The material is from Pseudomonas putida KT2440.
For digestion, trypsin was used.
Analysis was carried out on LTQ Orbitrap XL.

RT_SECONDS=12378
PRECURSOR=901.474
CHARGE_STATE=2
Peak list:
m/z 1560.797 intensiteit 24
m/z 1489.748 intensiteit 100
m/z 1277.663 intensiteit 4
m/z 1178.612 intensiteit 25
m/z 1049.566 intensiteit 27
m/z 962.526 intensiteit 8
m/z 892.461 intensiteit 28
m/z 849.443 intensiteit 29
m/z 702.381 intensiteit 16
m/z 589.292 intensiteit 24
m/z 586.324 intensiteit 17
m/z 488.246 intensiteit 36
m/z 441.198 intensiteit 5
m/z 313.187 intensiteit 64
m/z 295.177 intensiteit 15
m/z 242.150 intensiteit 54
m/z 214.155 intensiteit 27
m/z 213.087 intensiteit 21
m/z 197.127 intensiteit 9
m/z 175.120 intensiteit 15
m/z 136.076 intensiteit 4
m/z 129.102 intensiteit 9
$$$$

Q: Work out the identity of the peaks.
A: {"175.120": "y1 +R", "488.246": "y4 +PSE", "589.292": "y5 +T", "702.381": "y6 +L", "849.443": "y7 +F", "962.526": "y8 +L", "1049.566": "y9 +S", "1178.612": "y10 +E", "1277.663": "y11 +V", "1489.748": "y13 +PD", "1560.797": "y14 +A", "242.150": "b2 +QL", "313.187": "b3 +A", "295.177": "b3-H2O", "214.155": "a2", "892.461": "precursor-H2O++", "213.087": "PD internal", "441.198": "PDVE internal"}

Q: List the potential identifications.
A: QLAPDVESLFLTPSER (0.99)

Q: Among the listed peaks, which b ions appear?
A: b2 and b3.

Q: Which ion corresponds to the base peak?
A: Assignment for m/z 1489.748: y13, i.e. the last 13 residues (PDVESLFLTPSER), charge 1+.